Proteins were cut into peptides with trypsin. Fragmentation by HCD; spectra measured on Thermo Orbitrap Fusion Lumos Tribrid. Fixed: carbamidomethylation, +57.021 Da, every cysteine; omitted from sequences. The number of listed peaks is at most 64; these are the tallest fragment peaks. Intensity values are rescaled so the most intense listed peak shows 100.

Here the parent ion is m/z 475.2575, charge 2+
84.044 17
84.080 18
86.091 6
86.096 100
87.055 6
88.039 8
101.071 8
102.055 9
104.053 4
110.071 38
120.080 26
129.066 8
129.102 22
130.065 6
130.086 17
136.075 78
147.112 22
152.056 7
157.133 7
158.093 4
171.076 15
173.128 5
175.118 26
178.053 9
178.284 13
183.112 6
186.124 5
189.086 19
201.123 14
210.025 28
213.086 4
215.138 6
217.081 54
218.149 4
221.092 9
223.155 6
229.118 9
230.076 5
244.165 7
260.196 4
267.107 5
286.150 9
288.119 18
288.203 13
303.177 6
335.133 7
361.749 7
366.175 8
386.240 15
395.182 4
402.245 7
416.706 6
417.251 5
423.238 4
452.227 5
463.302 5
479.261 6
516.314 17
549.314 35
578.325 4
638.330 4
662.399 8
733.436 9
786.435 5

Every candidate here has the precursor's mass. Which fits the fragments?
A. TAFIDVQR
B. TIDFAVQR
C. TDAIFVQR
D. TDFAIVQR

Option C: TDAIFVQR. Matching the b and y ions to the spectrum gives 3 for A, 4 for B, 8 for C and 5 for D.

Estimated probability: 99%
Labelled peaks: Imm-Q-17 at 84.04, Imm-L/I at 86.10, Imm-D at 88.04, Imm-Q at 101.07, Imm-F at 120.08, y1-17 at 158.09, y1 at 175.12, a2 at 189.09, b2 at 217.08, y2-17 at 286.15, b3 at 288.12, y2 at 303.18, y3 at 402.25, y4 at 549.31, y5 at 662.40, y6 at 733.44